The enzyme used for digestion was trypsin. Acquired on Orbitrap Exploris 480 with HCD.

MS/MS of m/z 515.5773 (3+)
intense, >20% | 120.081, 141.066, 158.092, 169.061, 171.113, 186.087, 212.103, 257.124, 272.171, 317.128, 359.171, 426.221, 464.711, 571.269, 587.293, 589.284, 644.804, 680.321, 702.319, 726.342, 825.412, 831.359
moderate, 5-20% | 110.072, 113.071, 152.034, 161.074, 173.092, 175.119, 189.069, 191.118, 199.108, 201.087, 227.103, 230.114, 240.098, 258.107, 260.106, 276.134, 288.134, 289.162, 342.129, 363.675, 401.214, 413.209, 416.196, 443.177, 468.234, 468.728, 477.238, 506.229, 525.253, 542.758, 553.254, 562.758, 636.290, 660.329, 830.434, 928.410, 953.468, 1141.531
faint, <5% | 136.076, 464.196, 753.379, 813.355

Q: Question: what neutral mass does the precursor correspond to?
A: 1543.710 Da, found by subtracting 1.00728 from the m/z and multiplying the difference by 3.

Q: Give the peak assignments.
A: 110.072 is H immonium, 120.081 is F immonium, 136.076 is Y immonium, 158.092 is a2, 161.074 is internal-GM-CO, 169.061 is b2-NH3, 175.119 is y1, 186.087 is b2, 189.069 is internal-GM, 240.098 is b3-NH3, 257.124 is b3, 260.106 is internal-MQ, 276.134 is internal-AFG, 289.162 is y2, 317.128 is internal-GMQ, 363.675 is y5^2+, 413.209 is y6^2+, 416.196 is internal-GMQV, 426.221 is y3, 464.196 is internal-FGMQ, 468.728 is y7-NH3^2+, 477.238 is y7^2+, 542.758 is y8^2+, 562.758 is y9-NH3^2+, 571.269 is y9^2+, 589.284 is y4, 636.290 is y10-NH3^2+, 644.804 is y10^2+, 680.321 is y11^2+, 726.342 is y5, 825.412 is y6, 953.468 is y7, 1141.531 is y9

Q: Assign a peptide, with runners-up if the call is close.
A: ANAFGMQVHYHNR
Certainty: 0.99
Other candidates: none
Further peaks fit a co-eluting peptide: TPEDWEPR/2 at m/z 515.24, with 199.108 is b2, 272.171 is y2, 401.214 is y3, 443.177 is b4, 587.293 is y4, 702.319 is y5, 831.359 is y6, 928.410 is y7